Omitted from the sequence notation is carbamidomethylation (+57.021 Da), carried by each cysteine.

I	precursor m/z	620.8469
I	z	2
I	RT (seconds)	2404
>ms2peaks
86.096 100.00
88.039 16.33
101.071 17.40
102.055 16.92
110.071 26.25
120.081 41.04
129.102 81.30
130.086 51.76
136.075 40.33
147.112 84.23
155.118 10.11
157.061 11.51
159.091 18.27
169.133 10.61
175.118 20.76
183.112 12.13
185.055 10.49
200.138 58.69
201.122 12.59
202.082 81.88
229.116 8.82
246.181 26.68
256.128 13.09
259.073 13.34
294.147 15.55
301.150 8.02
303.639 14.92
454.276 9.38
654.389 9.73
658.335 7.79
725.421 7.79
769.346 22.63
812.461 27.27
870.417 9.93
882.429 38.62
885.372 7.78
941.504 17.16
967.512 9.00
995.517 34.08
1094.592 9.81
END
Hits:
#1 RPGEEAELLVK	0.90
Mods: none
Chemical formula: C54H93N15O18
Share of listed intensity explained: 45%
Bonds covered: 4 of 10
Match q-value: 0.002
From protein: Trinucleotide repeat-containing gene 18 protein (TNRC18, O15417)
Location: 2453-2463
Taxon: Homo sapiens
Order taken from the database: R1-E7
What each peak is:
mz,ion
147.112,y1
246.181,y2
769.346,b7
882.429,b8
995.517,b9
1094.592,b10
129.102,y1-H2O
130.086,y1-NH3
86.096,Imm-L/I
102.055,Imm-E
Likely also present: SNVESALSHGLK (2+), giving b2 202.082, b3 301.150, y4 454.276, y6 654.389, y8 812.461, y9 941.504

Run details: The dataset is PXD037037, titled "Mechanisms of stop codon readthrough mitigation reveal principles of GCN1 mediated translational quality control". Species listed for the study: Caenorhabditis elegans and Homo sapiens. Cleaved with trypsin. Spectra were acquired by HCD fragmentation; the instrument was Q Exactive HF.